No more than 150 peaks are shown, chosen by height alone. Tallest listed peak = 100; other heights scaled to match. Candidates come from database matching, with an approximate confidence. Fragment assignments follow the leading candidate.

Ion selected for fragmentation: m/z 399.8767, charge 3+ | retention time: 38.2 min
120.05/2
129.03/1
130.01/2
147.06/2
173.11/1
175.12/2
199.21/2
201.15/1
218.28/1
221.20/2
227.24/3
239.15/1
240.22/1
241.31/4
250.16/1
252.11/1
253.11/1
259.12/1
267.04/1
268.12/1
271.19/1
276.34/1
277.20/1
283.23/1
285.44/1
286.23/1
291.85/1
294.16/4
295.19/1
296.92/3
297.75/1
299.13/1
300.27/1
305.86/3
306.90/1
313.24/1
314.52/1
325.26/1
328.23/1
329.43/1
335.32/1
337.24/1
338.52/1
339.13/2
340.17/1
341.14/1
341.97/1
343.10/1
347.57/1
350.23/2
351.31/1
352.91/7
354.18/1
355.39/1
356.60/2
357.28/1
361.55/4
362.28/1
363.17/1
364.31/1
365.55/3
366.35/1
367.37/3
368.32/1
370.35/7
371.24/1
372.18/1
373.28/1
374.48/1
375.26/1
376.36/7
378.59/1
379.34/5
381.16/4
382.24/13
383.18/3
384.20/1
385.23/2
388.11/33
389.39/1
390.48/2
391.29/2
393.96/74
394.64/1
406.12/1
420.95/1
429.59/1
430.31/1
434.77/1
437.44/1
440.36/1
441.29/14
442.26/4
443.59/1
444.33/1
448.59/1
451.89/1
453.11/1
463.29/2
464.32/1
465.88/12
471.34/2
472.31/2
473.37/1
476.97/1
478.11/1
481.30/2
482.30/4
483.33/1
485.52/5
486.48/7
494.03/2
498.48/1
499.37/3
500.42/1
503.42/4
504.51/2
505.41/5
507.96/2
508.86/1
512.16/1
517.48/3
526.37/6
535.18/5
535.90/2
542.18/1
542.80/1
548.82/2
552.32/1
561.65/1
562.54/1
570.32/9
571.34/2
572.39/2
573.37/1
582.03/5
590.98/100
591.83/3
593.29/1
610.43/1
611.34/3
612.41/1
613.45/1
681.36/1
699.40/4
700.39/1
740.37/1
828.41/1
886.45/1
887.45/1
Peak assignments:
y1 +K 147.06
y2 +F 294.16
y3 +F 441.29
y4 +E 570.32
y5 +E 699.40
b4 499.37
b6^2+ +EE 379.34
b4-17 482.30
b5-17 611.34
precursor-18^3+ 393.96
y3 isotope 442.26
b4-17 isotope 483.33
y4 isotope 571.34
b5-17 isotope 612.41
y5 isotope 700.39
Best hit: QKLEEEFFK, probability 99%
Modified residues: none; Molecular formula: C56H84N12O17; Theoretical neutral mass: 1196.6077 Da; Precursor error: +0.4 ppm; Intensity explained: 26%; Bonds covered: 5 of 8; Residues the ladder does not order: Q1-E4

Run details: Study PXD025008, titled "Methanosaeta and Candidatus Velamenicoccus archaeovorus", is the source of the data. Sample details: run type: fraction series; organism: Methanosaeta and Candidatus Velamenicoccus archaeovorus (enrichment culture); material: cells; medium: methanogenic medium with limonene as carbon source; fraction: gel slice 10. The peptides come from proteins digested with trypsin. The instrument in this experiment was LTQ Orbitrap Velos; ions were fragmented by CID. Low-resolution MS/MS; allow 0.5 m/z on fragment masses.